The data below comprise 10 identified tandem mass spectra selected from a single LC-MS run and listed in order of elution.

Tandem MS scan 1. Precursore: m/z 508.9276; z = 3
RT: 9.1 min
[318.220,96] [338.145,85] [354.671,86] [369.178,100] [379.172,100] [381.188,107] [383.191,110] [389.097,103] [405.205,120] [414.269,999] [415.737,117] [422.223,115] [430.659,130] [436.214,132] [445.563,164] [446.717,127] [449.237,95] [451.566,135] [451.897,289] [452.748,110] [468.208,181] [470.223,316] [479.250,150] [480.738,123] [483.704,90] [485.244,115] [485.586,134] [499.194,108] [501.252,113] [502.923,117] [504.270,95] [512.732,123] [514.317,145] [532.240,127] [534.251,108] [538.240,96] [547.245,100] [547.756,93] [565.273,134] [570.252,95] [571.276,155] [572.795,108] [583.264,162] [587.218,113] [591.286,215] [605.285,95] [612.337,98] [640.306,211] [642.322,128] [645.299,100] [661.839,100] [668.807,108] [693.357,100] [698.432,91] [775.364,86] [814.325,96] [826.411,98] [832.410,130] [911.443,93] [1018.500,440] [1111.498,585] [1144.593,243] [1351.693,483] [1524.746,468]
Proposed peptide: ATAHSPKDSTDPAVK
P(correct): 90%
Share of listed intensity explained: 32%; Backbone bonds with an ion: 7 of 14
Ion assignments: y4 at 414.27, y8 at 832.41, y11 at 1144.59, y11^2 at 572.80, y13^3 at 451.57, y14^3 at 485.24, b4 at 381.19, b6 at 565.27, b7 at 693.36, b11 at 1111.50, b13^2 at 640.31, y6-H2O at 612.34, b11-H2O^2 at 547.25, precursor-H2O^3 at 502.92, int DPAV at 383.19

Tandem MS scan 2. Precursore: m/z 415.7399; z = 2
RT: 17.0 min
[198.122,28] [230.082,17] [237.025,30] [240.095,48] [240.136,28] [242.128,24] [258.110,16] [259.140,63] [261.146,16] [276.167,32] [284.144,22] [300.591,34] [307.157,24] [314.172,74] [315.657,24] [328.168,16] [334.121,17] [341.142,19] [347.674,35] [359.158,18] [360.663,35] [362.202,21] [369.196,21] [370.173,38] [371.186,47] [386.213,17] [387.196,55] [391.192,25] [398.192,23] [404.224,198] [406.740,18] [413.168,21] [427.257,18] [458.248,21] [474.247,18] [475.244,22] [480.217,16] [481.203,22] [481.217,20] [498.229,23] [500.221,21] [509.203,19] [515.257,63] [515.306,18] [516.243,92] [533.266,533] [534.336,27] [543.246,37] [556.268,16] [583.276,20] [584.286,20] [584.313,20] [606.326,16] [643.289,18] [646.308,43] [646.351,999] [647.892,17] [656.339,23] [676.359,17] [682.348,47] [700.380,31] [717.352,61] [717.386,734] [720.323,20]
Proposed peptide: LAIEQTR
P(correct): 99%
Share of listed intensity explained: 70%; Backbone bonds with an ion: 5 of 6
Ion assignments: y2 at 276.17, y3 at 404.22, y4 at 533.27, y5 at 646.35, y6 at 717.39, b4 at 427.26, y2-NH3 at 259.14, y3-H2O at 386.21, y3-NH3 at 387.20, y4-H2O at 515.26, y4-NH3 at 516.24, int EQ at 258.11, int AIE at 314.17, int EQT at 359.16

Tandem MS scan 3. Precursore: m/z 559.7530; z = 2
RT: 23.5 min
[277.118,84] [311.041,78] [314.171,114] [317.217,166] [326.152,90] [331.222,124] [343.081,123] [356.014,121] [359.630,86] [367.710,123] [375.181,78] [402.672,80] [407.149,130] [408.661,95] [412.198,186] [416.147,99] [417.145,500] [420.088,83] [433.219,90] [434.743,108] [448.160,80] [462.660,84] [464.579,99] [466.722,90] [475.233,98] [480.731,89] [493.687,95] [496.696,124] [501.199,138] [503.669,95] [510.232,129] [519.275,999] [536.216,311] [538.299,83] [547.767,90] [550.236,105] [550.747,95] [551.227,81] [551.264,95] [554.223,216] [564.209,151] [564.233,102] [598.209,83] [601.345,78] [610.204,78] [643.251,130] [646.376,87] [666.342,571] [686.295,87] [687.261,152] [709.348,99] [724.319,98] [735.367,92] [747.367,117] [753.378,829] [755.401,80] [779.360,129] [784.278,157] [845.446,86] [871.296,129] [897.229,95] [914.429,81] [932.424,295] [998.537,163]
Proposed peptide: EGYSYSDAVK
P(correct): 90%
Share of listed intensity explained: 22%; Backbone bonds with an ion: 4 of 9
Ion assignments: y3 at 317.22, y5 at 519.28, y8 at 932.42, y8^2 at 466.72, b6 at 687.26, y8-H2O at 914.43, b7-H2O at 784.28, precursor-H2O^2 at 550.75, int YSYS at 501.20

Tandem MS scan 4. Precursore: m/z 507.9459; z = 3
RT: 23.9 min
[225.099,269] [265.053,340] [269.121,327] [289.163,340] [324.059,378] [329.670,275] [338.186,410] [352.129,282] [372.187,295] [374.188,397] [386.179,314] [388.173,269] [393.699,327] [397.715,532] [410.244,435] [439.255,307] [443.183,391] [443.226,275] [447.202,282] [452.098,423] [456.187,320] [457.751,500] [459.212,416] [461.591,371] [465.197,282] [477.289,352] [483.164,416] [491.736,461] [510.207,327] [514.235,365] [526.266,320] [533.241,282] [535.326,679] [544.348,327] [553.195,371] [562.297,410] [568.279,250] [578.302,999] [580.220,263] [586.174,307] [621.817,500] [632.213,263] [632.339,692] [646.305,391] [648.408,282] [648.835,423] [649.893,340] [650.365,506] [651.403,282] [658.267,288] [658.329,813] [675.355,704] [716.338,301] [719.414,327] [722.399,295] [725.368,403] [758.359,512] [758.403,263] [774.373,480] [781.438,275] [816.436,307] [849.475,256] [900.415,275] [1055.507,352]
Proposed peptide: SKKDLFQPQQFR
P(correct): 90%
Share of listed intensity explained: 16%; Backbone bonds with an ion: 3 of 11
Ion assignments: y4 at 578.30, y5 at 675.36, y5^2 at 338.19, b6 at 719.41, y5-NH3 at 658.33, y5-NH3^2 at 329.67, y6-NH3^2 at 393.70

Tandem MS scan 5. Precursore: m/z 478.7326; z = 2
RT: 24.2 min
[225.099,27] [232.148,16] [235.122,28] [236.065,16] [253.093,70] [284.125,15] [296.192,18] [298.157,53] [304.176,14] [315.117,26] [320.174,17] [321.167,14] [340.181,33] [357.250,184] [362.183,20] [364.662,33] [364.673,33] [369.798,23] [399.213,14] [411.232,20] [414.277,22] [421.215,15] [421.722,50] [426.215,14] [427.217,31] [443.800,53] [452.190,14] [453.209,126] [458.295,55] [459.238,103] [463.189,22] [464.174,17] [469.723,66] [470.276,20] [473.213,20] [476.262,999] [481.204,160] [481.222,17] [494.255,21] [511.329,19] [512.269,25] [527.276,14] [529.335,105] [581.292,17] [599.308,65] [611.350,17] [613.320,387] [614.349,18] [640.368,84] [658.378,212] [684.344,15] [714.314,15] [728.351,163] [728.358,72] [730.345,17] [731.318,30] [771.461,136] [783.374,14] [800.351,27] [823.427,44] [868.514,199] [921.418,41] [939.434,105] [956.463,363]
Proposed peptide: DLDHPFGR
P(correct): 98%
Share of listed intensity explained: 55%; Backbone bonds with an ion: 4 of 7
Ion assignments: y4 at 476.26, y5 at 613.32, y6 at 728.35, y6^2 at 364.67, y7^2 at 421.22, b4 at 481.20, y3-NH3 at 362.18, y4-NH3 at 459.24, y7-H2O at 823.43, b4-H2O at 463.19, a4 at 453.21, precursor-H2O^2 at 469.72, precursor at 956.46, int DH-CO at 225.10, int DH at 253.09
Likely also present: SPIEATPLK, charge 2, m/z 478.28; its peaks: y3 at 357.25, b4 at 427.22, y4 at 458.30, y5 at 529.34, y6 at 658.38, y7 at 771.46, y8 at 868.51

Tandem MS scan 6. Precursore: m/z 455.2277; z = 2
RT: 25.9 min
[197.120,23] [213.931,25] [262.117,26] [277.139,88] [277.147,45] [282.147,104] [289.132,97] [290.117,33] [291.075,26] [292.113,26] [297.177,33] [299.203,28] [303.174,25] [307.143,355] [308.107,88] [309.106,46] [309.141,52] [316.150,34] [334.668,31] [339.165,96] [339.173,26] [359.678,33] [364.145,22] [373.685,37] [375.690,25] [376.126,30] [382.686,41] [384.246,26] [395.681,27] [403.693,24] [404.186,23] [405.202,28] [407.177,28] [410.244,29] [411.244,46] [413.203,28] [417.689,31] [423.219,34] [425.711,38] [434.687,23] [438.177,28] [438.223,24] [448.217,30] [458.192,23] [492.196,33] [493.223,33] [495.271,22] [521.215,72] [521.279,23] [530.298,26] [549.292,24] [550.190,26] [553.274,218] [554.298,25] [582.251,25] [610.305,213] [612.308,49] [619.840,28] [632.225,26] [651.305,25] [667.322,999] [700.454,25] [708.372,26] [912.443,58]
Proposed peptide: EIGGVFC[Carbamidomethyl]K
P(correct): 98%
Share of listed intensity explained: 57%; Backbone bonds with an ion: 4 of 7
Ion assignments: y2 at 307.14, y4 at 553.27, y4^2 at 277.15, y5 at 610.31, y6 at 667.32, y2-H2O at 289.13, y2-NH3 at 290.12, b3-H2O at 282.15, b4-H2O at 339.17, int FC[Carbamidomethyl] at 308.11, int VFC[Carbamidomethyl] at 407.18

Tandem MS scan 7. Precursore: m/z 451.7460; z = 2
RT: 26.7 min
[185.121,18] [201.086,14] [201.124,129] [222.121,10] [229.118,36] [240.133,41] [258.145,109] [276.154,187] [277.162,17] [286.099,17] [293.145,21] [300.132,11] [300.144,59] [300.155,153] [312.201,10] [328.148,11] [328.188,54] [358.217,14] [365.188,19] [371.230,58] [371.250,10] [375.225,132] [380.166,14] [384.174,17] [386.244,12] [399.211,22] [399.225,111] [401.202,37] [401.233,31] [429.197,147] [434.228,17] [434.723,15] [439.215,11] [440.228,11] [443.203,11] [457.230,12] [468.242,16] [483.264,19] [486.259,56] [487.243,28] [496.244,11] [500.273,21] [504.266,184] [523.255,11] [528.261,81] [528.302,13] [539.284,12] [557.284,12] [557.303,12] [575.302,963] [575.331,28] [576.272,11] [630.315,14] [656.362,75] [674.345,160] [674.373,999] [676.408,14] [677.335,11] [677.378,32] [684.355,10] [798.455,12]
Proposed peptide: DLVAEVEK
P(correct): 99%
Share of listed intensity explained: 81%; Backbone bonds with an ion: 5 of 7
Ion assignments: y2 at 276.15, y3 at 375.23, y4 at 504.27, y5 at 575.30, y6 at 674.37, b2 at 229.12, b3 at 328.19, b4 at 399.23, b5 at 528.26, y2-H2O at 258.15, y4-H2O at 486.26, y4-NH3 at 487.24, y5-H2O at 557.28, y6-H2O at 656.36, a2 at 201.12, a4 at 371.23, a5 at 500.27, int AE at 201.09, int VAE at 300.16, int AEVE at 429.20

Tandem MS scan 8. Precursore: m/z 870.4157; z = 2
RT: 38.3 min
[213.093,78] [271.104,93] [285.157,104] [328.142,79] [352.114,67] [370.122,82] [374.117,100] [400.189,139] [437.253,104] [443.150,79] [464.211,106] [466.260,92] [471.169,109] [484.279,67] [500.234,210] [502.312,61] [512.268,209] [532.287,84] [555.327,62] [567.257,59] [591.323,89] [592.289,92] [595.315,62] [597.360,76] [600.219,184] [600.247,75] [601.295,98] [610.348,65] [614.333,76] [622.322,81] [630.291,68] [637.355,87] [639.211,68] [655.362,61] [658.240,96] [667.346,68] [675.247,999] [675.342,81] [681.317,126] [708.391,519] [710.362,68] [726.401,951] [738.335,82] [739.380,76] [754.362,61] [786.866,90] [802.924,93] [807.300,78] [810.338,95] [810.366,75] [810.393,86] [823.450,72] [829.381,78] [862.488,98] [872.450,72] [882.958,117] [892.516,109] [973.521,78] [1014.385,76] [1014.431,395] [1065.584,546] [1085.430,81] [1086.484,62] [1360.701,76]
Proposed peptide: ILTPETAPLEPDEEEG
P(correct): 90%
Share of listed intensity explained: 44%; Backbone bonds with an ion: 4 of 15
Ion assignments: y6 at 675.25, y9 at 1014.43, b6 at 655.36, b7 at 726.40, b8 at 823.45, b10 at 1065.58, b6-H2O at 637.36, b7-H2O at 708.39, int DEE at 374.12, int EPDE at 471.17

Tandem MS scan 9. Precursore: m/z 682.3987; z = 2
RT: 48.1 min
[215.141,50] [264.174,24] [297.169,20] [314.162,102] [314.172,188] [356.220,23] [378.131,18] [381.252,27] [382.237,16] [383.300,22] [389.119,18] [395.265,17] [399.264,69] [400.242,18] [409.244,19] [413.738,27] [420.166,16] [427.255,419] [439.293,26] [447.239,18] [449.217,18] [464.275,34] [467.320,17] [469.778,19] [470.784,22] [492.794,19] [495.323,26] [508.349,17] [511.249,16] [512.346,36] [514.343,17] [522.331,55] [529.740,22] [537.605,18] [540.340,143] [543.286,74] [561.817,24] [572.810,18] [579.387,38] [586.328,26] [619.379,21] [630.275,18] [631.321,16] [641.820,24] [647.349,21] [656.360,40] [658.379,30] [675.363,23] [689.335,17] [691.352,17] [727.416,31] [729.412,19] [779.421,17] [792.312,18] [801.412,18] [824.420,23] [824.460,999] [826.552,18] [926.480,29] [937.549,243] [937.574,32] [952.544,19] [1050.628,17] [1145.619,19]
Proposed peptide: EIALLPALPEAAR
P(correct): 90%
Share of listed intensity explained: 67%; Backbone bonds with an ion: 6 of 12
Ion assignments: y5 at 543.29, y6 at 656.36, y7 at 727.42, y8 at 824.46, y9 at 937.55, y10 at 1050.63, b3 at 314.17, b4 at 427.26, b5 at 540.34, b4-H2O at 409.24, b5-H2O at 522.33, b6-H2O at 619.38, a2 at 215.14, a5 at 512.35, int ALLP at 395.27

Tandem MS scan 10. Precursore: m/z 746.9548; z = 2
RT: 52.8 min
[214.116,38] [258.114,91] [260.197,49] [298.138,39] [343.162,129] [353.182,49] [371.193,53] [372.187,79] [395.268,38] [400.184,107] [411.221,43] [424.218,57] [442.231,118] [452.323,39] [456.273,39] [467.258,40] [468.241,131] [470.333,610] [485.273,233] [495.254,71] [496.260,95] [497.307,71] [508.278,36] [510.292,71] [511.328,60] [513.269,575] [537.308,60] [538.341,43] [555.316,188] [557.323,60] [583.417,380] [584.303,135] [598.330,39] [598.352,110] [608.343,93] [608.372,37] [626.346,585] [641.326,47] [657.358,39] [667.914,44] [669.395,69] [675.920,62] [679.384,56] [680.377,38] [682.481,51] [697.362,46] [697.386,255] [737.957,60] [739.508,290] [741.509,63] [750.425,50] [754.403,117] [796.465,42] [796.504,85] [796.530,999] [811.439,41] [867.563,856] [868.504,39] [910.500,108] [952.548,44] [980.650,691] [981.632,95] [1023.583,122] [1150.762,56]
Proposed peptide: AAAEGLLAGGVLPIIK
P(correct): 99%
Share of listed intensity explained: 76%; Backbone bonds with an ion: 12 of 15
Ion assignments: y2 at 260.20, y4 at 470.33, y5 at 583.42, y6 at 682.48, y7 at 739.51, y8 at 796.53, y9 at 867.56, y10 at 980.65, y12 at 1150.76, y14^2 at 675.92, b3 at 214.12, b4 at 343.16, b5 at 400.18, b6 at 513.27, b7 at 626.35, b8 at 697.39, b9 at 754.40, b10 at 811.44, b11 at 910.50, b12 at 1023.58, y4-H2O at 452.32, b6-H2O at 495.25, b7-H2O at 608.34, b8-H2O at 679.38, a5 at 372.19, a6 at 485.27, a7 at 598.35, a8 at 669.40, precursor-H2O^2 at 737.96, int AEGL at 371.19

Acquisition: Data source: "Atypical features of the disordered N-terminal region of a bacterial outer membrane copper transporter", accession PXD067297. The sample was sourced from Caulobacter vibrioides NA1000. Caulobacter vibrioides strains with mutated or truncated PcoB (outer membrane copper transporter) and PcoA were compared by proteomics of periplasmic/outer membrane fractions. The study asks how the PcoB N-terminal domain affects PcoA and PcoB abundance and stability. Protease used: trypsin. Note that the instrument was timsTOF Pro.